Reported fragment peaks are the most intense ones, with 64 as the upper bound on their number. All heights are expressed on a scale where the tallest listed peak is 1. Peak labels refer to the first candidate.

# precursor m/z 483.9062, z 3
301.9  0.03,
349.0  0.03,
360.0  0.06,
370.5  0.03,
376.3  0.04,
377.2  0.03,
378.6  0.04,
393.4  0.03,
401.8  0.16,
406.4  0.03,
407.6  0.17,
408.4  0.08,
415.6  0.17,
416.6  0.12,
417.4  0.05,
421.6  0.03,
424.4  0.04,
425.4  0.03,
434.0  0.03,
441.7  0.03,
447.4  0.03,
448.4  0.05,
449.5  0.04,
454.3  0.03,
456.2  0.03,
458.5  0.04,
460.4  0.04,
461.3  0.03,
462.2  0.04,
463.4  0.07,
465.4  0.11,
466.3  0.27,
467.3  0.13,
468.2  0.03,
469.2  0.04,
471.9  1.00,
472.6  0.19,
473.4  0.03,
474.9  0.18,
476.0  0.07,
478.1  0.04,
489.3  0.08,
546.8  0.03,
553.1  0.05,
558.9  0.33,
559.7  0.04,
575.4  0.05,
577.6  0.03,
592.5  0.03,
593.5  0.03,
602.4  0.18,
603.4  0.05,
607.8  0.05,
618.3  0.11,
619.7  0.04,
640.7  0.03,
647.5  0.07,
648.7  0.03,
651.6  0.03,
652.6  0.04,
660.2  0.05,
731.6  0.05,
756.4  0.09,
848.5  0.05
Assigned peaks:
b7-H2O++	415.6
b4-H2O	469.2
y4	489.3
y5	602.4
y5 isotope	603.4
b5	618.3
b7	848.5
ID: HTTFMTEIENVK
Match confidence: high
PTMs: none | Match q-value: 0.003 | Precursor neutral mass: 1448.697 Da

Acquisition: organism=Clostridioides difficile 050-P50-2011. Conditions of this sample: material: cells (cytoplasmic proteome); genotype: wild type; treatment: low iron; dose: 0.2 µM iron; time: exponential growth phase; medium: Clostridium difficile minimal medium (CDMM). Proteins were subjected to digestion with trypsin. Mass spectrometer: LTQ Orbitrap Elite. Fragmentation method: CID. Expect fragment mass errors of up to 0.5 m/z.